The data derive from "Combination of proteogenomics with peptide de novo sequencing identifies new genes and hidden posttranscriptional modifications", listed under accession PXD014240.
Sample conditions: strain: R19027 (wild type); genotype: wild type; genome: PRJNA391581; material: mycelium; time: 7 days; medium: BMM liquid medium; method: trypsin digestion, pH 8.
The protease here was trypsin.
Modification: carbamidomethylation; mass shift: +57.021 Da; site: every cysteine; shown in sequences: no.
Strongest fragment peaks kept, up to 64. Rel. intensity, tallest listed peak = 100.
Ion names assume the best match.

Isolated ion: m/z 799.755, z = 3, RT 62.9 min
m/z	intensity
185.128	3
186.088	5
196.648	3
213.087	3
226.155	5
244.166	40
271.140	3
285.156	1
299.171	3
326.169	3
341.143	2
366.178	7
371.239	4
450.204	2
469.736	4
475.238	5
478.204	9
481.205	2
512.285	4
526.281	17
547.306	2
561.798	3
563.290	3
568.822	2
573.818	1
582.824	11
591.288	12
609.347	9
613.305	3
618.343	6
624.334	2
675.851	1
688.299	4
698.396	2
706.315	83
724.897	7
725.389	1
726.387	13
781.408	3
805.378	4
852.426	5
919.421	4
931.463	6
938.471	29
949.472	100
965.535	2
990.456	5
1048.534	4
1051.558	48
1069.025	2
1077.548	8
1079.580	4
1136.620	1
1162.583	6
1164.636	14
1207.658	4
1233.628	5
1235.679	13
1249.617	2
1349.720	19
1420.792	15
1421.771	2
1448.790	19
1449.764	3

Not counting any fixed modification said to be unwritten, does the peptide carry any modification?
Negative.

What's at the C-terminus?
Lysine (K)

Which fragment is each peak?
| m/z | ion |
|---|---|
| 244.166 | y2 |
| 609.347 | y5 |
| 852.426 | y8 |
| 949.472 | y9 |
| 475.238 | y9++ |
| 1048.534 | y10 |
| 1162.583 | y11 |
| 1233.628 | y12 |
| 271.140 | b3 |
| 613.305 | b6 |
| 726.387 | b7 |
| 938.471 | b9 |
| 469.736 | b9++ |
| 1051.558 | b10 |
| 526.281 | b10++ |
| 1164.636 | b11 |
| 582.824 | b11++ |
| 1235.679 | b12 |
| 618.343 | b12++ |
| 1349.720 | b13 |
| 1448.790 | b14 |
| 724.897 | b14++ |
| 1077.548 | b21++ |
| 226.155 | y2-H2O |
| 931.463 | y9-H2O |
| 573.818 | b11-H2O++ |
| 1069.025 | b21-NH3++ |
| 698.396 | a7 |
| 1420.792 | a14 |
| 185.128 | int(LA) |
| 186.088 | int(AN) |
| 213.087 | int(PD) |
| 285.156 | int(ANV) |
| 299.171 | int(LAN) |
| 326.169 | int(LPD) |
| 341.143 | int(PGAD) |
| 366.178 | int(DHI) |
| 478.204 | int(PGADH) |
| 481.205 | int(DHID) |
| 591.288 | int(PGADHI) |
| 624.334 | int(PDLLAN) |

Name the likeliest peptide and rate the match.
1. AAQADRLPDLLANVPGADHIDPK 99%

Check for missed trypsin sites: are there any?
1 altogether: after R6.

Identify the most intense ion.
The peak at m/z 949.472 is assigned to y9, which represents the last 9 residues (PGADHIDPK), charge 1+.

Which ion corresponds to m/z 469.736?
m/z 469.736 = b9++; the first 9 residues (AAQADRLPD), charge 2+.

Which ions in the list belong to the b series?
b3, b6, b7, b9, b10, b11, b12, b13, b14 and b21.